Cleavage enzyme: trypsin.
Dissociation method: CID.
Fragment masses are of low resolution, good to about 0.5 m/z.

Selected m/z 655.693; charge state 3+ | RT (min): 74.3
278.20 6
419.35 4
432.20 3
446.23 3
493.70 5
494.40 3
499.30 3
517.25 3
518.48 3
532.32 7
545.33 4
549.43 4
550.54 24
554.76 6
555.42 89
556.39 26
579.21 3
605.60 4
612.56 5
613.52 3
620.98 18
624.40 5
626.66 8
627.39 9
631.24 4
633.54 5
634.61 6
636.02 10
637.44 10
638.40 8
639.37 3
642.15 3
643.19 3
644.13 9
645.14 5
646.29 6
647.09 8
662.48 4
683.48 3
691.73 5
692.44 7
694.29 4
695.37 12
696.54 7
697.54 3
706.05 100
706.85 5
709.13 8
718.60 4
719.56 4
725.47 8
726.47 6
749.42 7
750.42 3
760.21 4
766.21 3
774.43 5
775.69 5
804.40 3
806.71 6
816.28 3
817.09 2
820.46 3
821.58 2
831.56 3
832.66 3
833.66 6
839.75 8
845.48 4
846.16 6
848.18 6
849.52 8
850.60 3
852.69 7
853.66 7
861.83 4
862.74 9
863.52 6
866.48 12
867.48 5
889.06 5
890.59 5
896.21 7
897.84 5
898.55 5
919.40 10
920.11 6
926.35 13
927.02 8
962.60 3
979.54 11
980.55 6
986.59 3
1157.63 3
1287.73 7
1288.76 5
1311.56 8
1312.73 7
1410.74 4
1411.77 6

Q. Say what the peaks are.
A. y5 (555.42), y7 (725.47), y10 (986.59), y11^2 (550.54), y14^2 (709.13), y18^2 (926.35), b5 (549.43), b6 (662.48), b8 (866.48), b9 (979.54), b12^2 (620.98), b13 (1311.56), b14 (1410.74), b14^2 (706.05), y6-NH3 (637.44), y5 iso1 (556.39), b8 iso1 (867.48), b9 iso1 (980.55), b13 iso1 (1312.73)

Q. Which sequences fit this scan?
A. LGYTNLGFLGGM[Oxidation]AVPAVIR 0.99